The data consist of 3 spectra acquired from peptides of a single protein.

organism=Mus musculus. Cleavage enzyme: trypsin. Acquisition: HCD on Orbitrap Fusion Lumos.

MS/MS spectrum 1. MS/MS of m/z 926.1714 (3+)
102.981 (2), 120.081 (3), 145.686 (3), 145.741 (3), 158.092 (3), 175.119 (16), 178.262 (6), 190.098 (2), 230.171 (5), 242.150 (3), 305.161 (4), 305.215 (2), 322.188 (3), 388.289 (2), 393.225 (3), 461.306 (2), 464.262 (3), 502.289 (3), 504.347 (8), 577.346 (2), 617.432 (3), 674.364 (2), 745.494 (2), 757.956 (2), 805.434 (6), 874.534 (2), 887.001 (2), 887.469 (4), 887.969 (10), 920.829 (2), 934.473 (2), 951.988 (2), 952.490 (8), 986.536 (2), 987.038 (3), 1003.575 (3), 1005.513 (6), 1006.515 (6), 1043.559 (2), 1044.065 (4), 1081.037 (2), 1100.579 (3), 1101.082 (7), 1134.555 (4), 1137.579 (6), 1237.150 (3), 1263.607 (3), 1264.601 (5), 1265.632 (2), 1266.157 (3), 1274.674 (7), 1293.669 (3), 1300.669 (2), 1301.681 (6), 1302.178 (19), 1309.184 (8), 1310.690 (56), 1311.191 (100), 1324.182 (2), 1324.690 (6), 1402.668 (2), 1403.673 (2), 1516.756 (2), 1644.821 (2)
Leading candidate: AK[TMTpro]LQEEIQLREEAENNLAAFR
Match probability: 0.99
Matched peaks: y1 (175.12) | b2 (504.35) | y9 isotope (1006.52) | y7 (805.43) | y9 (1005.51) | y11 isotope (1264.60) | y2-NH3 (305.16) | y10 (1134.56) | y15++ (887.47) | b15++ isotope (1044.07) | b3 (617.43) | y11 (1263.61) | y4 (464.26) | y3 (393.23) | b6 (1003.58) | Imm-F (120.08) | b14++ isotope (987.04) | b6++ (502.29) | b16++ (1100.58) | y2 (322.19) | y1-NH3 (158.09) | y12-NH3 isotope (1403.67) | y16++ (951.99) | y5 (577.35) | b4 (745.49) | intact tag (305.22) | y6-NH3 (674.36) | b15++ (1043.56) | b5 (874.53) | y8 (934.47) | b14++ (986.54) | y12-NH3 (1402.67)

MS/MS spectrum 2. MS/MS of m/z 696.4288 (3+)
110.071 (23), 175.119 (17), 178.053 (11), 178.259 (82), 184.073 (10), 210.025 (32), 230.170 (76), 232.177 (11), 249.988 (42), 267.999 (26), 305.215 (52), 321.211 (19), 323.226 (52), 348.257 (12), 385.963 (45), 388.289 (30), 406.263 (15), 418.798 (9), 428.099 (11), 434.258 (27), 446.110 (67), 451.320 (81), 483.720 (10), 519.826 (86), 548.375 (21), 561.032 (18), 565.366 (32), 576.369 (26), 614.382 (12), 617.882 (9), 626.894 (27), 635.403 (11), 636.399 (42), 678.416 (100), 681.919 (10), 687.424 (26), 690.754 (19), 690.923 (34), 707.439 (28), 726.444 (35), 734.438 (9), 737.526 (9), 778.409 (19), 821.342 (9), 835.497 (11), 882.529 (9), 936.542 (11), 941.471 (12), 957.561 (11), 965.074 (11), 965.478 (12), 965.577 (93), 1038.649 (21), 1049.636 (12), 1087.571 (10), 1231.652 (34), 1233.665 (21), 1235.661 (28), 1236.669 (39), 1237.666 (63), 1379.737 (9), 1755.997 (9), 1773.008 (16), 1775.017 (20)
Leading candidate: [TMTpro]-K[TMTpro]VSDLTQAANK[TMTpro]
Match probability: 0.99
Matched peaks: b4++ (519.83) | y1 (451.32) | intact tag (305.22) | y3 (636.40) | b8++ (726.44) | b7++ (690.92) | y2 (565.37) | y4 (707.44) | b6++ (626.89) | b5++ (576.37) | y9-H2O (1233.67) | b4 (1038.65) | prec-NH3+++ (690.75) | y7 (1049.64) | y6 (936.54) | y5 (835.50) | b7-H2O++ (681.92) | b2++ (418.80) | b6-H2O++ (617.88) | b1 (737.53)

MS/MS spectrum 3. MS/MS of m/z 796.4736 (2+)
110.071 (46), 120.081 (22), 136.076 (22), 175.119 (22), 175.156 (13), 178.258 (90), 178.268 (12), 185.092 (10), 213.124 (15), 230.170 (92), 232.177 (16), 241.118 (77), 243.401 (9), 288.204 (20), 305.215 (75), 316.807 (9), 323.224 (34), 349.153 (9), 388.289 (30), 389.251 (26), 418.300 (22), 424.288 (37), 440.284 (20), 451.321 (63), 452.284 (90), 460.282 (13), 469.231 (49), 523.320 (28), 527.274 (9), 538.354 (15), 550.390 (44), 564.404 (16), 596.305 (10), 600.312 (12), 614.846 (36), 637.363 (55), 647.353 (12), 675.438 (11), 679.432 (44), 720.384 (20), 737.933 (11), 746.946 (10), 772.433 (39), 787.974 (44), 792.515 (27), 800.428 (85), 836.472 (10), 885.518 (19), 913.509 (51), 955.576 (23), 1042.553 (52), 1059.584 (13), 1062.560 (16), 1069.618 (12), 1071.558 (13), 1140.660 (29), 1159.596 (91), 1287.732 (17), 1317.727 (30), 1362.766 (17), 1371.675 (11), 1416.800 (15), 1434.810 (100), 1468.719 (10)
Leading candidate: [TMTpro]-FANYIEK[TMTpro]V
Match probability: 0.99
Matched peaks: b1 (452.28) | b4 (800.43) | intact tag (305.22) | b3 (637.36) | b6 (1042.55) | b5 (913.51) | y2 (550.39) | y3 (679.43) | a4 (772.43) | a1 (424.29) | y7 (1140.66) | b2 (523.32) | y4 (792.52) | y5 (955.58) | Imm-Y (136.08) | Imm-F (120.08) | a5 (885.52) | y6 (1069.62) | b7++ (737.93) | int. IEK[TMTpro] (675.44) | int. ANY (349.15)

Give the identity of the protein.
Desmin (Des, P31001).

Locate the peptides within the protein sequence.
FANYIEKV (118-125), AKLQEEIQLREEAENNLAAFR (191-211), KVSDLTQAANK (298-308).

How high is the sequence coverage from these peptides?
Together they cover 40 out of 469 residues (9%).